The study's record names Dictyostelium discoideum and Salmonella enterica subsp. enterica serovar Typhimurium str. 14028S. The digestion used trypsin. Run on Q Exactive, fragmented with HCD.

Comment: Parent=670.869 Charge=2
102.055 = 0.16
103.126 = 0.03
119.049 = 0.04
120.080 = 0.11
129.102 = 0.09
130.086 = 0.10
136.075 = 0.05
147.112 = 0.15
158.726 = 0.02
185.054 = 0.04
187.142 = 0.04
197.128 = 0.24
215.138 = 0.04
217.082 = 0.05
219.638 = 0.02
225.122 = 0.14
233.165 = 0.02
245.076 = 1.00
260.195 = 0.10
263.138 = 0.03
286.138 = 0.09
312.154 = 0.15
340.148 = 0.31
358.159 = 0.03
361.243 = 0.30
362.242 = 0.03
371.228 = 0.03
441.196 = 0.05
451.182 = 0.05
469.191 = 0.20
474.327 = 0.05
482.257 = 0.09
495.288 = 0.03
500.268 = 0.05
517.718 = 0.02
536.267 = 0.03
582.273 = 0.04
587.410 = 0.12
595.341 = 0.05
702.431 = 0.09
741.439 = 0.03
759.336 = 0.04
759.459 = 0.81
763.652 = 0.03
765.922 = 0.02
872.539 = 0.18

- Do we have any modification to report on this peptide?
  Yes. To report: cyclisation to pyroglutamate on the N-terminus.

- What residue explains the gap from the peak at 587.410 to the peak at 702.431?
  Measured gap 115.021 versus residue mass 115.027: a match to aspartate (D).

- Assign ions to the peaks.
  147.112 is y1, 260.195 is y2, 361.243 is y3, 474.327 is y4, 587.410 is y5, 702.431 is y6, 759.459 is y7, 872.539 is y8, 225.122 is b2, 340.148 is b3, 469.191 is b4, 582.273 is b5, 129.102 is y1-H2O, 130.086 is y1-NH3, 741.439 is y7-H2O, 371.228 is y7-H2O^2+, 451.182 is b4-H2O, 197.128 is a2, 312.154 is a3, 441.196 is a4, 187.142 is internal IT-CO, 215.138 is internal IT, 217.082 is internal DE-CO, 245.076 is internal DE, 286.138 is internal IGD, 358.159 is internal IDE, 102.055 is E immonium

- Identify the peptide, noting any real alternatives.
  [Gln->pyro-Glu]-QIDEIGDLITLK (secure, 99%)

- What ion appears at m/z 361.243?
  The ion at m/z 361.243 is y3, corresponding to the last 3 residues (TLK), charge 1+.